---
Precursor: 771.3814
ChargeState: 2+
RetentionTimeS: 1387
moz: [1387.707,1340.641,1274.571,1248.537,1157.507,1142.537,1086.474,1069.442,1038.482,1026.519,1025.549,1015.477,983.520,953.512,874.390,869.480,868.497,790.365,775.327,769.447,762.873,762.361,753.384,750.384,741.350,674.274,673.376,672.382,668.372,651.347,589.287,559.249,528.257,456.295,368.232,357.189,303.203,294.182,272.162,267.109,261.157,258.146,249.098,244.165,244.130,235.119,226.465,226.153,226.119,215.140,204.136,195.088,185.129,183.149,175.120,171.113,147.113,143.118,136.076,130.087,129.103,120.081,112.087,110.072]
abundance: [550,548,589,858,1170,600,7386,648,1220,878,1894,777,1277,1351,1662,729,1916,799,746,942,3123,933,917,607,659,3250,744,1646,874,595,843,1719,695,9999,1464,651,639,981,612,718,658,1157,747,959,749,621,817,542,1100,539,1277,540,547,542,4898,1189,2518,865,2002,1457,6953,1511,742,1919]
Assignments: 112.087 = imm R-NH3; 175.120 = y1; 357.189 = b3; 368.232 = y3-NH3; 456.295 = y4; 559.249 = b5; 651.347 = y6-NH3; 668.372 = y6; 674.274 = b6; 762.873 = precursor-NH3^2; 775.327 = b7; 868.497 = y8; 874.390 = b8; 983.520 = y9; 1069.442 = b10-NH3; 1086.474 = b10; 1157.507 = b11
Top hit: RAESDDTVPDAPLR (0.50) / RAESDDTVPDAPIR (0.50)
The sequence fits with Ile and with Leu.
Observed mass: 1540.748 Da

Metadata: The protease here was trypsin. Fragmentation: HCD.